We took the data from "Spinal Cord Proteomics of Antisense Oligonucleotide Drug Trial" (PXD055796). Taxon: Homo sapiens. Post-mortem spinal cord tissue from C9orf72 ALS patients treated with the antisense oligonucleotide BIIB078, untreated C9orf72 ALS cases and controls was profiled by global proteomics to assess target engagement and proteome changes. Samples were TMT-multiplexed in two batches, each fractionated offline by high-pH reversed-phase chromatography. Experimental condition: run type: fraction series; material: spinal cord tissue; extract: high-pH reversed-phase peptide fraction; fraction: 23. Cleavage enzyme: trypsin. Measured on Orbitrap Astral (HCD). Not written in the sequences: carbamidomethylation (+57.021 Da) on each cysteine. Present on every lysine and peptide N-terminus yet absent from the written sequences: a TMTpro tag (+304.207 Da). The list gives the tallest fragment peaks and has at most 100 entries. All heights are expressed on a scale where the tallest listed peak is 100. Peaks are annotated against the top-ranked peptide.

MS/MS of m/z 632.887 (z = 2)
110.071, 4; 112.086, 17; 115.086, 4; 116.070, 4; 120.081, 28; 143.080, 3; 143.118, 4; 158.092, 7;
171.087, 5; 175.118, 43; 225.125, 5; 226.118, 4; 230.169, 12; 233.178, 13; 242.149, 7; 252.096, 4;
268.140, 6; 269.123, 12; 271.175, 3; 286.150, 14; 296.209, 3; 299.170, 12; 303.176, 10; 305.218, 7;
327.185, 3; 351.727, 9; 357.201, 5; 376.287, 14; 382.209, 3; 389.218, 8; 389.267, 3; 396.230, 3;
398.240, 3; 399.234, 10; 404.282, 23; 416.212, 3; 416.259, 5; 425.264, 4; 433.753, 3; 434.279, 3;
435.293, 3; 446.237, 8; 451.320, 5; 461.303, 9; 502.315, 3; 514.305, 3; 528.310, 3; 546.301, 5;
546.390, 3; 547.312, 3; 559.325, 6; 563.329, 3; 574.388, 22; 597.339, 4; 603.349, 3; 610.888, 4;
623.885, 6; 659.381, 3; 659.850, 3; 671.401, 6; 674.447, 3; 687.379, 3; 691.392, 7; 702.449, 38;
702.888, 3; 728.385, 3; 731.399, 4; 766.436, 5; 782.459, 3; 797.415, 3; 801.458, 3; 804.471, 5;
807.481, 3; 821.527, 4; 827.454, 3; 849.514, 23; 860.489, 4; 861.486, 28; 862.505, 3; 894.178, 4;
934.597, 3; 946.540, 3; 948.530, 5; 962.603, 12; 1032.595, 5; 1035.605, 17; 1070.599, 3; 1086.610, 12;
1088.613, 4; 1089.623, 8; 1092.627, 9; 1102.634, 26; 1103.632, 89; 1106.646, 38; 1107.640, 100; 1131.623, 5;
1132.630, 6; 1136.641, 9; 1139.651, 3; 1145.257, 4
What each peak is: y1+ +R = 175.118 | y2+ +Q = 303.176 | y3+ +L = 416.259 | y4+ +F = 563.329 | y5+ +Q = 691.392 | y6+ +L = 804.471 | y7+ +G = 861.486 | b1+ +V = 404.282 | b2+ +G = 461.303 | b3+ +L = 574.388 | b4+ +Q = 702.449 | b5+ +F = 849.514 | b6+ +L = 962.603 | y1-NH3+ = 158.092 | y2-NH3+ = 286.150 | y3-NH3+ = 399.234 | y4-NH3+ = 546.301 | a1+ = 376.287 | a3+ = 546.390 | a4+ = 674.447 | a6+ = 934.597 | prec-H2O++ = 623.885 | internal GLQ = 299.170 | internal LQF = 389.218 | internal GLQF = 446.237 | imm R-NH3 = 112.086 | imm F = 120.081
Rank 1: VGLQFLQR (99%)
PTMs: only the fixed ones
Chemical formula: C52[13C]7H98N14[15N]2O14
Cleavages seen: 7 of 7
Measured neutral mass: 1263.759 Da